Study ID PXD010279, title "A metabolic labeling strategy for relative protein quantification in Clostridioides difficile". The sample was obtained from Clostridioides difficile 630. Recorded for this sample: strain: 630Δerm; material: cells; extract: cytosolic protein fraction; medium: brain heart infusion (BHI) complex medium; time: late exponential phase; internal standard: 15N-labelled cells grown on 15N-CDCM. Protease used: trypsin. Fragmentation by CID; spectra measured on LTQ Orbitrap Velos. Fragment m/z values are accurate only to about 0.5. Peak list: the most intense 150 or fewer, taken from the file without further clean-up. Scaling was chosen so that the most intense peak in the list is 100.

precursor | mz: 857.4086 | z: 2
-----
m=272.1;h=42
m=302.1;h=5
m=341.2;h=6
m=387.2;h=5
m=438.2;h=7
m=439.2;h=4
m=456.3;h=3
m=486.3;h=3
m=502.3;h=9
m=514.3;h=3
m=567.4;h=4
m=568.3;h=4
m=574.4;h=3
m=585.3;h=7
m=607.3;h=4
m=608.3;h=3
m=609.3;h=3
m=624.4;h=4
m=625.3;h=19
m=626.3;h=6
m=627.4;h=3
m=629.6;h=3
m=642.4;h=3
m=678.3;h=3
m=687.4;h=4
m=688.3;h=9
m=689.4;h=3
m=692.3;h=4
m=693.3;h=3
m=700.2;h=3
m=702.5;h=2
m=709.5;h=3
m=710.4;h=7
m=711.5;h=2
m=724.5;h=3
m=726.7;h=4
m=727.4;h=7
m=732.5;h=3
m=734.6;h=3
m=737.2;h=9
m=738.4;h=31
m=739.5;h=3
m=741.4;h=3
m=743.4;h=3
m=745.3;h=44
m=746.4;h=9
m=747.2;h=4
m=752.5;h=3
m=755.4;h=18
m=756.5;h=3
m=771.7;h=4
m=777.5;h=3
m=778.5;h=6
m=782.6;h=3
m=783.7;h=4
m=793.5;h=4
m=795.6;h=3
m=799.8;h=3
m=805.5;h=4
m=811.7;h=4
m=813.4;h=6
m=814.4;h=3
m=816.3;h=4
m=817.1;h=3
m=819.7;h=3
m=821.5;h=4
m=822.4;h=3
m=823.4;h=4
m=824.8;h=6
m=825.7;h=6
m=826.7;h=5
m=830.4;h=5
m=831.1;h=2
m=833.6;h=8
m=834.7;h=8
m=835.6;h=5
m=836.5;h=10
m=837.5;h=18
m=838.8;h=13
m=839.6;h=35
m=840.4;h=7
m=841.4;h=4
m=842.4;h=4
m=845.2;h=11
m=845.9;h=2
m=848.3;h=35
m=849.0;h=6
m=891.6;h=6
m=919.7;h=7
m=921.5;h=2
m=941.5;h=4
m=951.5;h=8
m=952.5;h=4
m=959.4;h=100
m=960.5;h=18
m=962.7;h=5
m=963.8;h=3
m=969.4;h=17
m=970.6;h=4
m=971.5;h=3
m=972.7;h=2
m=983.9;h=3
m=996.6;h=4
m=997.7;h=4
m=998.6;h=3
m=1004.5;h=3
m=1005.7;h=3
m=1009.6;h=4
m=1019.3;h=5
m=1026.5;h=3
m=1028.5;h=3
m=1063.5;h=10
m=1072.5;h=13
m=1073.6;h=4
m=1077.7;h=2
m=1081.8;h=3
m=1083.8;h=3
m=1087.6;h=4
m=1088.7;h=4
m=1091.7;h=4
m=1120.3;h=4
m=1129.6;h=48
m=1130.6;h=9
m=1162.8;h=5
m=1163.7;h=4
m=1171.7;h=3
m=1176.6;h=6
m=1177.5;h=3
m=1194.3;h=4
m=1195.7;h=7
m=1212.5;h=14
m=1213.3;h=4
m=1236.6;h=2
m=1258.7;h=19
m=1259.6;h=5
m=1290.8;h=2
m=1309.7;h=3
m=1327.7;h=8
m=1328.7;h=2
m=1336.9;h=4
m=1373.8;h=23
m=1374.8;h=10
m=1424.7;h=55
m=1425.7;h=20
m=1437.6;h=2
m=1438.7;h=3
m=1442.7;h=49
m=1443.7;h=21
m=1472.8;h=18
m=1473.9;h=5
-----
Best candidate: QLVDEGIVDGWDDPR
ID confidence: 99%
Elemental formula: C74H112N20O27; Monoisotopic mass: 1712.8006 Da; Intensity explained: 62%; Backbone bonds with an ion: 11 of 14; Protein: Glutamine--tRNA ligase (glnS, Q188C8); Residues: 274-288; Order not shown by the fragments: Q1-L2, V8-D9, P14-R15
What each peak is: 272.1 = y2 | 341.2 = b3 | 387.2 = y3 | 438.2 = b4-H2O | 456.3 = b4 | 502.3 = y4 | 567.4 = b5-H2O | 585.3 = b5 | 624.4 = b6-H2O | 625.3 = b6-NH3 | 626.3 = b6-NH3 isotope | 642.4 = b6 | 688.3 = y5 | 689.4 = y5 isotope | 737.2 = y13^2+ or b7-H2O | 738.4 = b7-NH3 | 739.5 = b7-NH3 isotope | 745.3 = y6 | 746.4 = y6 isotope | 755.4 = b7 | 756.5 = b7 isotope | 836.5 = b8-H2O | 837.5 = b8-NH3 | 842.4 = y7-H2O | 848.3 = precursor-H2O^2+ | 951.5 = b9-H2O | 959.4 = y8 | 960.5 = y8 isotope | 969.4 = b9 | 970.6 = b9 isotope | 1026.5 = b10 | 1072.5 = y9 | 1073.6 = y9 isotope | 1129.6 = y10 | 1130.6 = y10 isotope | 1212.5 = b11 | 1258.7 = y11 | 1259.6 = y11 isotope | 1309.7 = b12-H2O | 1327.7 = b12 | 1328.7 = b12 isotope | 1373.8 = y12 | 1374.8 = y12 isotope | 1424.7 = b13-H2O | 1442.7 = b13 | 1443.7 = b13 isotope | 1472.8 = y13 | 1473.9 = y13 isotope